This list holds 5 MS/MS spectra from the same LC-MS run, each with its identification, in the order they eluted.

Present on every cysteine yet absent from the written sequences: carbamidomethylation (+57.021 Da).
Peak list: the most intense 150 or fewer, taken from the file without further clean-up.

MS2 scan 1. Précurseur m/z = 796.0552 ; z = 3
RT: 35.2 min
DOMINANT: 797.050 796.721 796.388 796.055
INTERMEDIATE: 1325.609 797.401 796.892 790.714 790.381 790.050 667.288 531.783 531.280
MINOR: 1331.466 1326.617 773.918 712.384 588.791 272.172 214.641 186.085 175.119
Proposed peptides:
1) (+42.01)-SHREDLTISEDGQFTAERPR (90%)
Mods: acetylation on the N-terminus | Precursor mass error: +5.4 ppm | Organism: Dictyostelium discoideum
Matched peaks: 796.388 -> parent³⁺ 13C, 796.721 -> parent³⁺ 13C2, 796.055 -> parent³⁺, 797.050 -> parent³⁺ 13C3, 531.280 -> y9²⁺, 531.783 -> y9²⁺ 13C, 790.714 -> parent-H2O³⁺ 13C2, 790.381 -> parent-H2O³⁺ 13C, 1325.609 -> b11, 790.050 -> parent-H2O³⁺, 667.288 -> b5, 1326.617 -> b11 13C, 712.384 -> y6-NH3, 588.791 -> y10²⁺, 214.641 -> y3²⁺, 272.172 -> y2, 175.119 -> y1

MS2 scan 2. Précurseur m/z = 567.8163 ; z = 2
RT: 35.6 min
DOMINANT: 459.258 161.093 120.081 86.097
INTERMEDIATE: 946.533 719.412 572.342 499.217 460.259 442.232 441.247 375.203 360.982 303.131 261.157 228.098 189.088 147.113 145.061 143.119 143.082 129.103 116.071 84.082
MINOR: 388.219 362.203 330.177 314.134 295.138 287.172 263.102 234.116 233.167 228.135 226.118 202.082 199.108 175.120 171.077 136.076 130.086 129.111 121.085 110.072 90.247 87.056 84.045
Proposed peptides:
1) TSGGIFIPTNK (99%)
Mods: none | Precursor mass error: +8.8 ppm | Organism: Dictyostelium discoideum
Matched peaks: 459.258 -> y4, 120.081 -> F immonium, 86.097 -> L/I immonium, 161.093 -> a2, 460.259 -> y4 13C, 261.157 -> y2, 189.088 -> b2, 129.103 -> y1-H2O, 441.247 -> y4-H2O, 719.412 -> y6, 946.533 -> y9, 303.131 -> b4, 228.098 -> b3-H2O, 572.342 -> y5, 84.082 -> K-NH3 immonium, 375.203 -> internal GGIF, 147.113 -> y1, 145.061 -> internal SG, 442.232 -> y4-NH3, 121.085 -> F immonium 13C, 362.203 -> y3, 171.077 -> b2-H2O, 202.082 -> internal SGG, 199.108 -> internal PT, 228.135 -> internal GGI, 87.056 -> N immonium, 130.086 -> y1-NH3

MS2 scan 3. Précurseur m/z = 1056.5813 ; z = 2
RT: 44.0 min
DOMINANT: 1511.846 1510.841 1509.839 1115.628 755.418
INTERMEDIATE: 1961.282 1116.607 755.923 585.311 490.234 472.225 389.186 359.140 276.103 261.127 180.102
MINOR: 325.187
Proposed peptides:
1) LM(+15.99)QTLPPSIPTVQVDSNKK (90%)
Mods: oxidation on M2 | Precursor mass error: +8.7 ppm | Organism: Dictyostelium discoideum
Matched peaks: 1509.839 -> y14, 1510.841 -> y14 13C, 1511.846 -> y14 13C2, 755.418 -> y14²⁺, 755.923 -> y14²⁺ 13C, 472.225 -> b4-H2O, 490.234 -> b4, 585.311 -> b5-H2O, 276.103 -> internal M(+15.99)Q, 261.127 -> b2, 389.186 -> b3, 325.187 -> b3-CH4SO

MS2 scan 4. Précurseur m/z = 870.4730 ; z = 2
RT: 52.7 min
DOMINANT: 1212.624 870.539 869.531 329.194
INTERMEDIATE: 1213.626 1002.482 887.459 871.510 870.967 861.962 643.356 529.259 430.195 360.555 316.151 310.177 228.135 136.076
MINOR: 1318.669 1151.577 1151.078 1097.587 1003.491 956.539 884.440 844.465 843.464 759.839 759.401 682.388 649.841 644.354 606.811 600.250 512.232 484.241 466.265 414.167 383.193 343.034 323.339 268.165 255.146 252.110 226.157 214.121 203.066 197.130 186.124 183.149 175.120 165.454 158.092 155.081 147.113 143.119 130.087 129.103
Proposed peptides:
1) KPSNDELLSLYGLYK (90%)
Mods: none | Precursor mass error: +9.9 ppm | Organism: Dictyostelium discoideum
Matched peaks: 310.177 -> y2, 136.076 -> Y immonium, 861.962 -> parent-NH3²⁺, 129.103 -> y1-H2O, 1097.587 -> b10, 843.464 -> y7, 484.241 -> b9-NH3²⁺, 844.465 -> y7 13C, 147.113 -> y1, 226.157 -> b2, 130.087 -> y1-NH3

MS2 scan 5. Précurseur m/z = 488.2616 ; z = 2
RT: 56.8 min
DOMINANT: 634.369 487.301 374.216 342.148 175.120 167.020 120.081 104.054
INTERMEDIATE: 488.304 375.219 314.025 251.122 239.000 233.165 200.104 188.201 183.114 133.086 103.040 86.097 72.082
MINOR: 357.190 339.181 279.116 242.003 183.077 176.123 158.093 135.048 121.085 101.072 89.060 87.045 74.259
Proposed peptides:
1) (-17.03)-QVMFIAQR (85%)
2) another sequence or form (15%)
Mods: cyclisation to pyroglutamate on the N-terminus | Precursor mass error: +8.1 ppm | Organism: Dictyostelium discoideum
Matched peaks: 104.054 -> M immonium, 120.081 -> F immonium, 374.216 -> y3, 634.369 -> y5, 175.120 -> y1, 342.148 -> b3, 86.097 -> L/I immonium, 251.122 -> internal MF-CO, 183.114 -> a2, 375.219 -> y3 13C, 72.082 -> V immonium, 200.104 -> internal AQ, 279.116 -> internal MF, 357.190 -> y3-NH3, 158.093 -> y1-NH3, 121.085 -> F immonium 13C, 176.123 -> y1 13C, 101.072 -> Q immonium

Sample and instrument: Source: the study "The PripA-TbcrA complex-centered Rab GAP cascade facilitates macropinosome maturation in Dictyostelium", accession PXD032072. organism=Dictyostelium discoideum. The study identifies the PripA-TbcrA complex acting as a Rab GAP cascade during macropinosome maturation in Dictyostelium. Proteins bound to PripA-GFP were pulled down with anti-GFP beads, separated by SDS-PAGE, and each lane was cut into three slices for LC-MS/MS. Proteins were subjected to digestion with trypsin. Which instrument and fragmentation? Q Exactive and HCD.